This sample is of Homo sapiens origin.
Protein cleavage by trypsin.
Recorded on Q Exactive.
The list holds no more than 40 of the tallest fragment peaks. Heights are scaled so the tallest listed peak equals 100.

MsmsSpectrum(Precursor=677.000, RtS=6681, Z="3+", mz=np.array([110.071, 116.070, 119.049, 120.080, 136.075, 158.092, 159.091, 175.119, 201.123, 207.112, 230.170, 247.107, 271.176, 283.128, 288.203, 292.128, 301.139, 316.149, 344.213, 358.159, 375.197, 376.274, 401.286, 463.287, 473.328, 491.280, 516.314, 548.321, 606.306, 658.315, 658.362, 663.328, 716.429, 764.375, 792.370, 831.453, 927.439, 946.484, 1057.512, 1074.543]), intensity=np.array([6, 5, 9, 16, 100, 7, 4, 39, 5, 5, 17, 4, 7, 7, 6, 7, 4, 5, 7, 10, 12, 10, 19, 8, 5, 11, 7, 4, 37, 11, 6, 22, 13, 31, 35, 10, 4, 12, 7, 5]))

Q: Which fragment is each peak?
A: {"120.080": "imm F", "136.075": "imm Y", "158.092": "y1-NH3", "175.119": "y1", "201.123": "int SL", "230.170": "intact tag", "271.176": "y2-NH3", "288.203": "y2", "292.128": "int YQ", "316.149": "int DSL", "344.213": "b2", "401.286": "y3", "463.287": "a3", "491.280": "b3", "516.314": "y4", "606.306": "b4", "663.328": "b5", "716.429": "y6", "764.375": "a6", "792.370": "b6", "831.453": "y7", "946.484": "y8", "1057.512": "y9-NH3", "1074.543": "y9"}

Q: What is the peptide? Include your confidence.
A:
* (+229.16)-GGFDGEYQDDSLDLLR (prob. 0.90)

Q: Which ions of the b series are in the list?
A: b2, b3, b4, b5 and b6.

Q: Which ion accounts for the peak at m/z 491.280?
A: At m/z 491.280 the ion is b3, which denotes the first 3 residues (GGF), charge 1+.

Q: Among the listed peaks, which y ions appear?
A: y1, y2, y3, y4, y6, y7, y8 and y9.